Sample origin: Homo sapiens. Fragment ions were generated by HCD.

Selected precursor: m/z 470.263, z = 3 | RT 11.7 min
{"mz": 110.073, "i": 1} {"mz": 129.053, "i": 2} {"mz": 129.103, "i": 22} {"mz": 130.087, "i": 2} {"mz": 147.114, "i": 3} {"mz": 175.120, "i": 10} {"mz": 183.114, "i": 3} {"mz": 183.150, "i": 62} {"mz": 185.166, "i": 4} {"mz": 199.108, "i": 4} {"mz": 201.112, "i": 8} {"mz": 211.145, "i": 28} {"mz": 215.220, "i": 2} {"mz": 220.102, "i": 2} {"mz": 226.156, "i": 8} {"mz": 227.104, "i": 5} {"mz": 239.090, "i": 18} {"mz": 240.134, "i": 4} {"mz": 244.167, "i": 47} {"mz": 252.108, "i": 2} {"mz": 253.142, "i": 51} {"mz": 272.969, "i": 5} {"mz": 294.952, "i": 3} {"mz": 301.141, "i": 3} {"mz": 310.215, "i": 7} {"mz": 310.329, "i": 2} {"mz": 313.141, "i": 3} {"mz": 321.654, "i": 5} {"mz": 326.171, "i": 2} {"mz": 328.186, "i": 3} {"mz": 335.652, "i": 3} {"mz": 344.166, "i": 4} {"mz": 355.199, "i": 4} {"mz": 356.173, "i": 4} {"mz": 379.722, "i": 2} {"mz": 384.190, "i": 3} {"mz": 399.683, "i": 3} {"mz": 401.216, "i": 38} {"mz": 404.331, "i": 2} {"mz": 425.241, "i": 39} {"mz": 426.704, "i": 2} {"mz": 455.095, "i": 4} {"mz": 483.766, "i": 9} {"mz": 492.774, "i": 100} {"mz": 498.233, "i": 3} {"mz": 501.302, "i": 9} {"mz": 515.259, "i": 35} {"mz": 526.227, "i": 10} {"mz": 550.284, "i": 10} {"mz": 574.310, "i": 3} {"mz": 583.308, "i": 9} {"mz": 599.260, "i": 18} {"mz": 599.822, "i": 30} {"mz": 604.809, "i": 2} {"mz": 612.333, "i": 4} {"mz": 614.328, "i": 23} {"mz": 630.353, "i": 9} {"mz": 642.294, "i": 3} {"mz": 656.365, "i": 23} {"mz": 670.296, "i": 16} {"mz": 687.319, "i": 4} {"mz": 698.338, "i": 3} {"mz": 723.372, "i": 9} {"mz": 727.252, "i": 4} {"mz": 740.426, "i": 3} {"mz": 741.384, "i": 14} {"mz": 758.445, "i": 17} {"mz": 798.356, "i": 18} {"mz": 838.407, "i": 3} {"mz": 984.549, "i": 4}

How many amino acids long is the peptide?
It contains 12 residues.

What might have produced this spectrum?
PIVDPEKEKEPK
ID confidence: 0.99

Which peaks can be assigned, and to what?
  129.103 y1-H2O
  130.087 y1-NH3
  147.114 y1
  183.150 a2
  199.108 int(PE-CO)
  211.145 b2
  226.156 y2-H2O
  227.104 int(PE)
  244.167 y2
  310.215 b3
  328.186 int(IVD)
  355.199 y3-H2O
  379.722 y6 2+
  425.241 b4
  483.766 y8-H2O 2+
  492.774 y8 2+
  501.302 y4
  550.284 y9 2+
  574.310 b10-H2O 2+
  583.308 b10 2+
  599.822 y10 2+
  612.333 y5-H2O
  630.353 y5
  656.365 y11 2+
  741.384 int(PEKEKE)
  758.445 y6
  984.549 y8

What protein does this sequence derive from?
SWI/SNF complex subunit SMARCC2 (SMARCC2, Q8TAQ2), residues 817 to 828.

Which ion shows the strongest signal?
m/z 492.774 represents y8 2+, namely the last 8 residues (PEKEKEPK), charge 2+.